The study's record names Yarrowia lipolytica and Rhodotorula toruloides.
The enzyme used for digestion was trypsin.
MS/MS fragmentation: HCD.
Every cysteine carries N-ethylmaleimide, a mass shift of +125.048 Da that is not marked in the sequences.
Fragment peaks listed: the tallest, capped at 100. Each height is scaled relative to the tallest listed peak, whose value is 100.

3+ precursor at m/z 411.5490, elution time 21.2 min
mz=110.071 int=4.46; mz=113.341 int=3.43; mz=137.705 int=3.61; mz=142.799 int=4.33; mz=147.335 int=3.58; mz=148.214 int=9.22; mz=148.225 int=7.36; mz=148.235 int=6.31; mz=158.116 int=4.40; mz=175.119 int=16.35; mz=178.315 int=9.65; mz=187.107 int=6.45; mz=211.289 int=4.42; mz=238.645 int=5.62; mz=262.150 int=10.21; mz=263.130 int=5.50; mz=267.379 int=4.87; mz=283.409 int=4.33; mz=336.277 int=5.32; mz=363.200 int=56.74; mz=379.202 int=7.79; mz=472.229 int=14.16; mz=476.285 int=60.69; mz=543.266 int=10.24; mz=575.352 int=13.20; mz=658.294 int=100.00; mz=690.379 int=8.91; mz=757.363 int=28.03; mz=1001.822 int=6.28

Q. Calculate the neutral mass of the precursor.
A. Taking the proton mass 1.00728 off the m/z and then multiplying by 3 gives 1231.625 Da.

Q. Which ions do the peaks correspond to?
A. 175.12 [y1 +R]; 262.15 [y2 +S]; 363.20 [y3 +T]; 476.29 [y4 +L]; 238.65 [y4++]; 575.35 [y5 +V]; 690.38 [y6 +D]; 472.23 [b5]; 543.27 [b6 +A]; 658.29 [b7 +D]; 757.36 [b8 +V]; 263.13 [b6-H2O++]

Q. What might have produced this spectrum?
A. RNGGSADVLTSR
Conf.: 0.99

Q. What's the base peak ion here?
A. m/z 658.294 is assigned as b7, that is, the first 7 residues (RNGGSAD), charge 1+.

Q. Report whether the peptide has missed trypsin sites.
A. Yes, 1: after R1.

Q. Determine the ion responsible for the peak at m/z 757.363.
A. The ion b8 accounts for m/z 757.363: the first 8 residues (RNGGSADV), charge 1+.